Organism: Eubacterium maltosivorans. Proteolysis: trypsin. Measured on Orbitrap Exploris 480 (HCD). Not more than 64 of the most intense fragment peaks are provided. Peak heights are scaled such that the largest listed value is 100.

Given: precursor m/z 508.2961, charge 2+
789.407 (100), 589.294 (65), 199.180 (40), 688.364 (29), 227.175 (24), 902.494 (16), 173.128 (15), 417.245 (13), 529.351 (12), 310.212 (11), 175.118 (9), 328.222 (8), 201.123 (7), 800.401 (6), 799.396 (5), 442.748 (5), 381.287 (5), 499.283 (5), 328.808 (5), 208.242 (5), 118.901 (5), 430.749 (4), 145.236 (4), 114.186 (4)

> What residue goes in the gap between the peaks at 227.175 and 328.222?
The peaks are 101.047 apart, matching threonine (T) with residue mass 101.048.

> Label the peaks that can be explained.
y1 +R = 175.118, y3 +LE = 417.245, y5 +GD = 589.294, y6 +V = 688.364, y7 +T = 789.407, y8 +L = 902.494, b2 +LL = 227.175, b3 +T = 328.222, y8-H2O++ = 442.748, b3-H2O = 310.212, a2 = 199.180, precursor-H2O++ = 499.283, internal TV-CO = 173.128, internal TV = 201.123

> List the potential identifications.
LLTVGDLER
Confidence: 90%